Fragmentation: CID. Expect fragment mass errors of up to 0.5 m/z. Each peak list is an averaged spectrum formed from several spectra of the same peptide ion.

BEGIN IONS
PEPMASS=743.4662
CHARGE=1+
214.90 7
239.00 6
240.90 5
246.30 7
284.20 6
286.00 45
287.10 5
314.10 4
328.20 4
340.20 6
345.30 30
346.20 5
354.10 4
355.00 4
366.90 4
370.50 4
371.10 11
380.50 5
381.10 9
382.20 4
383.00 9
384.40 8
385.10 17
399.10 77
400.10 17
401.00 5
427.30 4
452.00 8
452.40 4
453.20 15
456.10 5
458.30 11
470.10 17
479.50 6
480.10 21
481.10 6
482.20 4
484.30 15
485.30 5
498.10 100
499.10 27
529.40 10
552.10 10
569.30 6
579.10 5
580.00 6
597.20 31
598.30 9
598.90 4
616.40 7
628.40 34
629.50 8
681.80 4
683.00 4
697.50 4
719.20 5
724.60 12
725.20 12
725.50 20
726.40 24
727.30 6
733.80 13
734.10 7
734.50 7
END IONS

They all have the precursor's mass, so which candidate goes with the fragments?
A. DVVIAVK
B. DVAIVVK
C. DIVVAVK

Answer: B

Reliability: secure, 99%
Marked peaks:
* 286.00 = b3
* 345.30 = y3
* 371.10 = a4
* 381.10 = b4-18
* 399.10 = b4
* 400.10 = b4+i
* 458.30 = y4
* 470.10 = a5
* 480.10 = b5-18
* 481.10 = b5-18+i
* 498.10 = b5
* 499.10 = b5+i
* 529.40 = y5
* 597.20 = b6
* 598.30 = b6+i
* 628.40 = y6
* 629.50 = y6+i
* 725.50 = precursor-18
* 726.40 = precursor-17